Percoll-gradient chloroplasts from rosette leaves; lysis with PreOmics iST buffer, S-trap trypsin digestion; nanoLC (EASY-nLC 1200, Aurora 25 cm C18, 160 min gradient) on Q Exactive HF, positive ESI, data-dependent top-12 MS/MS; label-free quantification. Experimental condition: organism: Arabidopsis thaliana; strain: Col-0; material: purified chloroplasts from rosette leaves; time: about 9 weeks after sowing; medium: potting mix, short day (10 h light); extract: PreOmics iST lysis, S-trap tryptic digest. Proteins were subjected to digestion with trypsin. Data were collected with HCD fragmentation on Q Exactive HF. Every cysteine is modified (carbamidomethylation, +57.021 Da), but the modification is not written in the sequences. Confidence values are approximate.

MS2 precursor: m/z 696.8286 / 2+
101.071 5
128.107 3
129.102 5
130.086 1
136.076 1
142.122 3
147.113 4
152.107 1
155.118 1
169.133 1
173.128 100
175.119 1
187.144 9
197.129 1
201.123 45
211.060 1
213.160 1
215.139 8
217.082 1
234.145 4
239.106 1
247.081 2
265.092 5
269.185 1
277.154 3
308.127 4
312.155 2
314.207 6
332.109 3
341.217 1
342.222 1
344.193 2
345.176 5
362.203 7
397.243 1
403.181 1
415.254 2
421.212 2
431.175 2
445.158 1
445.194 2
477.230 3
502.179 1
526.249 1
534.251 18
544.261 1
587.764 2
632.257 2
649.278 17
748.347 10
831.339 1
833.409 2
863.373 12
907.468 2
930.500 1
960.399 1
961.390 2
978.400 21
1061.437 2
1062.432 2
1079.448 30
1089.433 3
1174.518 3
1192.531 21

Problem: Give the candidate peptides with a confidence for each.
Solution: TVLTDDVDGDQSK [0.99]

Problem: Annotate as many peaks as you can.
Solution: 101.071 is imm. Q, 129.102 is y1-H2O, 130.086 is y1-NH3, 147.113 is y1, 173.128 is a2, 187.144 is internal-LT-CO, 197.129 is internal-LT-H2O, 201.123 is b2, 213.160 is internal-VL, 215.139 is internal-LT, 217.082 is internal-TD, 234.145 is y2, 314.207 is b3, 332.109 is internal-TDD, 344.193 is y3-H2O, 345.176 is y3-NH3, 362.203 is y3, 397.243 is b4-H2O, 415.254 is b4, 431.175 is internal-TDDV, 445.158 is internal-DDVD, 445.194 is internal-LTDD, 477.230 is y4, 534.251 is y5, 587.764 is y11-H2O++, 632.257 is y6-NH3, 649.278 is y6, 748.347 is y7, 863.373 is y8, 978.400 is y9, 1061.437 is y10-H2O, 1062.432 is y10-H2O isotope, 1079.448 is y10, 1174.518 is y11-H2O, 1192.531 is y11

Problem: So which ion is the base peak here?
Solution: The signal at m/z 173.128 is annotated a2: the first 2 residues (TV), charge 1+, minus CO.

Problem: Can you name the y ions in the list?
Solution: y1, y2, y3, y4, y5, y6, y7, y8, y9, y10 and y11.

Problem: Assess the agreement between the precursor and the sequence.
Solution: Compared with the calculated m/z (696.8281), the error amounts to +0.7 ppm.